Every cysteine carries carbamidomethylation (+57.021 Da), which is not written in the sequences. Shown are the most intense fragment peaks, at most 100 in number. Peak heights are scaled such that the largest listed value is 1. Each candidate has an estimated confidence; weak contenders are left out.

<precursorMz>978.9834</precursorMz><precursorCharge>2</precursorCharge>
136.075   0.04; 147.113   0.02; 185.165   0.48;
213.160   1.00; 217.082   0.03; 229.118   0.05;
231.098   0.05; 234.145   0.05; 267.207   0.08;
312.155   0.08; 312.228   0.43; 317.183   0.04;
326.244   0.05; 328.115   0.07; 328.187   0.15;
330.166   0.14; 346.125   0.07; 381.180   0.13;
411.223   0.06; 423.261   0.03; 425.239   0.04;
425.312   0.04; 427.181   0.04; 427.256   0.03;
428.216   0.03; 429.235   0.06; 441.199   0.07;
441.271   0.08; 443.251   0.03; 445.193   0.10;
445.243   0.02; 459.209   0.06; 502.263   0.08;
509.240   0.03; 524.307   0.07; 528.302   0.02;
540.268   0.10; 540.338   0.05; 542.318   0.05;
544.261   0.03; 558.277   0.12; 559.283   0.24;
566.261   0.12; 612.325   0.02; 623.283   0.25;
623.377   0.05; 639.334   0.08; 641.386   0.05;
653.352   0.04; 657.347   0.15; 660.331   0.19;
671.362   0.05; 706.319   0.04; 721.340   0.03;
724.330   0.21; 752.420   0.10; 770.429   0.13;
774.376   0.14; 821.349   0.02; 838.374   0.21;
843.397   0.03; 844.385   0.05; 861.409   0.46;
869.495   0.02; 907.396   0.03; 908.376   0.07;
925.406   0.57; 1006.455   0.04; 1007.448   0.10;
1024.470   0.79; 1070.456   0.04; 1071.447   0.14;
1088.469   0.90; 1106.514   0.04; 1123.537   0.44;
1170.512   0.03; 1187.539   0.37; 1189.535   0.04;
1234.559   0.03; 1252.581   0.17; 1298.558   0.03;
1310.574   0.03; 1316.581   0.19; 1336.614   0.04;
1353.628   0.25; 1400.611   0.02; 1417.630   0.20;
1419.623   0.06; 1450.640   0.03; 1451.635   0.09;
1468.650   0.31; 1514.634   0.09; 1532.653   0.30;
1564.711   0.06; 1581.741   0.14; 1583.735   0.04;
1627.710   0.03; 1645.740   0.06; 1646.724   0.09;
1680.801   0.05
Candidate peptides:
- VLVLDTEVYSNTGGQM(ox)SK - 0.99
Molecular formula: C83H137N21O31S; Precursor error: +0.6 ppm; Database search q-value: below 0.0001; Residues whose order the peaks leave open: V1-L2
Fragment annotation:
ion	m/z
immonium Y	136.075
y1+	147.113
a2+	185.165
b2+	213.160
int DT	217.082
int LD	229.118
int TE	231.098
y2+	234.145
int LDT-H2O	312.155
b3+	312.228
y3-CH4SO+	317.183
int LVL	326.244
int DTE-H2O	328.115
int VLD	328.187
int LDT	330.166
int DTE	346.125
y3+	381.180
b4+	425.312
int VLDT	429.235
int LVLD	441.271
int DTEV	445.193
y4-CH4SO+	445.243
int LDTE	459.209
y5-CH4SO+	502.263
y4+	509.240
b5+	540.338
y6-CH4SO+	559.283
y5+	566.261
y6+	623.283
b6-H2O+	623.377
b6+	641.386
y7-CH4SO+	660.331
y7-H2O+	706.319
y7+	724.330
b7-H2O+	752.420
b7+	770.429
y8-CH4SO+	774.376
y8-NH3+	821.349
y8+	838.374
y9-CH4SO+	861.409
b8+	869.495
y9-H2O+	907.396
y9-NH3+	908.376
y9+	925.406
y10-CH4SO+	1024.470
y10-H2O+	1070.456
y10-NH3+	1071.447
y10+	1088.469
y11-CH4SO+	1123.537
y11-NH3+	1170.512
y11+	1187.539
y12-CH4SO+	1252.581
y12-H2O+	1298.558
y12+	1316.581
y13-CH4SO+	1353.628
y13-NH3+	1400.611
y13+	1417.630
y14-CH4SO+	1468.650
y14-H2O+	1514.634
y14+	1532.653
y15-CH4SO+	1581.741
y15+	1645.740
y16-CH4SO+	1680.801

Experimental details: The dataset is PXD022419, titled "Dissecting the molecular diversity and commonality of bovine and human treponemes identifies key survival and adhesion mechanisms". Sample conditions: organism: Treponema phagedenis; material: cell pellet. The protein sample was treated with trypsin for digestion. The experiment used Q Exactive as its mass spectrometer.